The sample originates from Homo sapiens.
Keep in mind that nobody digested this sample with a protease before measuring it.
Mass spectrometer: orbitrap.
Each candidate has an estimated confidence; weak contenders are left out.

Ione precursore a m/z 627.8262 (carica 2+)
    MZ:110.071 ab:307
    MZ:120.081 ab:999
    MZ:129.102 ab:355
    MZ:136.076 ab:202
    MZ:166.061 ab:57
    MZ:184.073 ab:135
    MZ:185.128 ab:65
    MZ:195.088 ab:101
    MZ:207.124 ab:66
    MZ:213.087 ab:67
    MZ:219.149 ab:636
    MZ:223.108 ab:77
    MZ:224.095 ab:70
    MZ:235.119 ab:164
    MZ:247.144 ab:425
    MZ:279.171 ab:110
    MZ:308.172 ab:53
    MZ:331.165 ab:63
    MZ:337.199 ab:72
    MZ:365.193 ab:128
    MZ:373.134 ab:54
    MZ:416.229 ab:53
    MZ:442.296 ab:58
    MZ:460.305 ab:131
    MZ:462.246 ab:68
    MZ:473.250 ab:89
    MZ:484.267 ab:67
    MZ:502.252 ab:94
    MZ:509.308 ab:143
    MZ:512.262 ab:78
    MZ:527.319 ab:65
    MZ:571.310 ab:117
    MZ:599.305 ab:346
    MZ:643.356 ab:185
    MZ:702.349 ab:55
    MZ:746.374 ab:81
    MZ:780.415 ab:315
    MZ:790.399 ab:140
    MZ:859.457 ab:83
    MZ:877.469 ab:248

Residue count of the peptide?
It contains 11 residues.

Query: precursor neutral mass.
The calculation (m/z − 1.00728) × 2 returns 1253.638 Da.

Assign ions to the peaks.
279.171 = y(2) | 416.229 = y(3) | 473.250 = y(4) | 643.356 = y(6) | 780.415 = y(7) | 877.469 = y(8) | 247.144 = b(2) | 219.149 = a(2) | 195.088 = internal-HG | 207.124 = internal-PH-CO | 235.119 = internal-PH | 308.172 = internal-HGL | 365.193 = internal-HGLG | 462.246 = internal-PHGLG | 599.305 = internal-PHGLGH | 110.071 = H immonium | 120.081 = F immonium

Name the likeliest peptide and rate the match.
  VFMPHGLGHFL, probability 0.99

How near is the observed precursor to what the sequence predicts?
Theoretical m/z 627.8262; mass error -0.1 ppm.

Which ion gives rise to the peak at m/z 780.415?
m/z 780.415, ion y(7), the last 7 residues (HGLGHFL), charge 1+.

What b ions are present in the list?
b2.

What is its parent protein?
Xaa-Pro dipeptidase (PEPD, P12955), residues 362 to 372.